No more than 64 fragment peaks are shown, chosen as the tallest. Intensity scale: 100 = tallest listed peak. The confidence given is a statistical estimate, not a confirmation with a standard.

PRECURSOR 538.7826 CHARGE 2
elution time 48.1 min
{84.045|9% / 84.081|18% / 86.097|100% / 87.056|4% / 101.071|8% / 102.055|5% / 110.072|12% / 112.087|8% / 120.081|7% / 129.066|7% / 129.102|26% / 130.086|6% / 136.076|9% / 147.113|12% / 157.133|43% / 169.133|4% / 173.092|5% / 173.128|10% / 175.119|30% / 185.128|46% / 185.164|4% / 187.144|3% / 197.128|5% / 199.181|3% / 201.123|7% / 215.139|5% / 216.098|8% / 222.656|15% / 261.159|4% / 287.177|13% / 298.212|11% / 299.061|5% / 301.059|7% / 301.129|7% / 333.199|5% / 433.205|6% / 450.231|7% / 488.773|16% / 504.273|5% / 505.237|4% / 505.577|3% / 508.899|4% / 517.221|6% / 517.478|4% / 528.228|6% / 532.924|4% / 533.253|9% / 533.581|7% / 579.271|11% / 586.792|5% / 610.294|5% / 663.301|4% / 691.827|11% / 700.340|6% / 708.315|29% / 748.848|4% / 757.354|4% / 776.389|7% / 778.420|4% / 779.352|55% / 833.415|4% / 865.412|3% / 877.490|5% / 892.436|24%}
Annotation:
| m/z | ion |
|---|---|
| 84.045 | imm E-H2O |
| 86.097 | imm L/I |
| 102.055 | imm E |
| 112.087 | imm R-NH3 |
| 157.133 | a2+ |
| 175.119 | y1+ |
| 185.128 | b2+ |
| 298.212 | b3+ |
| 433.205 | y4-NH3+ |
| 450.231 | y4+ |
| 579.271 | y5+ |
| 708.315 | y6+ |
| 779.352 | y7+ |
| 892.436 | y8+ |
Assignment: ALIAEETSSR (secure)
Mods: none; Chemical formula: C44H77N13O18; Monoisotopic mass: 1075.5510 Da; Precursor mass error: -0.3 ppm; Matched intensity: 52%; Cleavages seen: 6 of 9; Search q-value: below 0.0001

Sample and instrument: The study covers Homo sapiens and Mus musculus. Proteins were proteolysed with trypsin. Instrument: Q Exactive.